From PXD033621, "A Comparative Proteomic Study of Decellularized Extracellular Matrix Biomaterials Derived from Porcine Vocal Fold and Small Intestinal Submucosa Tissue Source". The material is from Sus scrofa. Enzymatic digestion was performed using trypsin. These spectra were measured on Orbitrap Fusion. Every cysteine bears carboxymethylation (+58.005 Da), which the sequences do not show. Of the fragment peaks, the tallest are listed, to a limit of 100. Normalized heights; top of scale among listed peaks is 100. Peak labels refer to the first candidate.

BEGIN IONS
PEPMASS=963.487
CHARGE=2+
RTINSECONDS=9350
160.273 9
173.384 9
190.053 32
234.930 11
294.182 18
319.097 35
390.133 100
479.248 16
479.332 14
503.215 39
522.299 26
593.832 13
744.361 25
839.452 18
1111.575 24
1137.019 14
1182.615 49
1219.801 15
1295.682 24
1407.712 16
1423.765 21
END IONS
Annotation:
* 294.182 = y2 +FK
* 522.299 = y4 +DL
* 839.452 = y7 +FAV
* 1111.575 = y10 +NSA
* 1182.615 = y11 +A
* 1295.682 = y12 +L
* 1423.765 = y13 +Q
* 190.053 = b1 +(ac)-M(ox)
* 319.097 = b2 +E
* 390.133 = b3 +A
* 503.215 = b4 +L
* 744.361 = b6 +QL
Candidate peptides:
1. (ac)-M(ox)EALQLANSAFAVDLFK, confident, 99%
Intensity explained: 78%; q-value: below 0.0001; Residues the ladder does not order: N8-A10, F11-V13, D14-L15, F16-K17